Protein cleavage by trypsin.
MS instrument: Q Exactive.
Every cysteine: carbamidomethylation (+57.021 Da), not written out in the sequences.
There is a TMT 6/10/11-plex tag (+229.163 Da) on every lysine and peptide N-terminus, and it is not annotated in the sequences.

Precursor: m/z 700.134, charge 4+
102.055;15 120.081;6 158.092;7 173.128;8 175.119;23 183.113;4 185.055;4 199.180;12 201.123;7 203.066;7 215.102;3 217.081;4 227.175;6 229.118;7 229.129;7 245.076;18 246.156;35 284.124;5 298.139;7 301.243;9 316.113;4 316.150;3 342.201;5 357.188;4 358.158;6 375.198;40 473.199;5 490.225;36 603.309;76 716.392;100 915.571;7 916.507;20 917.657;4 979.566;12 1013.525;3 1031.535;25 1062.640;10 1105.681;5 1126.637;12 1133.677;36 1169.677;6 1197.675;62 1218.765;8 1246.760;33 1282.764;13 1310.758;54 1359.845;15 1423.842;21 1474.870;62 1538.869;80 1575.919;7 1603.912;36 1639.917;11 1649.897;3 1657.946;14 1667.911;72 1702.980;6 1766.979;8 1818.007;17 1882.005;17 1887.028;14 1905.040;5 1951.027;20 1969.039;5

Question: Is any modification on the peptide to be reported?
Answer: Reportable modification: yes; oxidation on M2.

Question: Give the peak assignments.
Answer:
- immonium E, 102.055
- immonium F, 120.081
- y1-NH3, 158.092
- int. SI-CO, 173.128
- y1, 175.119
- int. SI-H2O, 183.113
- int. DS-H2O, 185.055
- int. II-CO, 199.180
- int. SI, 201.123
- int. DS, 203.066
- int. VD, 215.102
- int. DE-CO, 217.081
- int. II, 227.175
- int. ID, 229.118
- y2-NH3, 229.129
- int. DE, 245.076
- y2, 246.156
- int. DSI-H2O, 298.139
- a1, 301.243
- int. DEA, 316.113
- int. DSI, 316.150
- int. IID, 342.201
- y3-H2O, 357.188
- int. IDE, 358.158
- y3, 375.198
- y4-NH3, 473.199
- y4, 490.225
- y5, 603.309
- y6, 716.392
- b6-CH4SO, 915.571
- y8, 916.507
- b6, 979.566
- y9-H2O, 1013.525
- y9, 1031.535
- b7-CH4SO, 1062.640
- b7, 1126.637
- b8-CH4SO, 1133.677
- a8, 1169.677
- b8, 1197.675
- b9-CH4SO, 1246.760
- a9, 1282.764
- b9, 1310.758
- b10-CH4SO, 1359.845
- b10, 1423.842
- b11-CH4SO, 1474.870
- b11, 1538.869
- b12-CH4SO, 1603.912
- a12, 1639.917
- b12-H2O, 1649.897
- b12, 1667.911
- b13-CH4SO, 1702.980
- b13, 1766.979
- b14-CH4SO, 1818.007
- b14, 1882.005
- b15-CH4SO, 1905.040
- b15-H2O, 1951.027
- b15, 1969.039

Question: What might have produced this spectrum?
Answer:
#1 VM[Oxidation]RPLHFAIIDEVDSILIDEAR: 0.99

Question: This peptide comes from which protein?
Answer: Protein translocase subunit SecA 1 (secA1, Q99VM2), residues 203 to 224.

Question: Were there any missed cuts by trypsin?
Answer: None.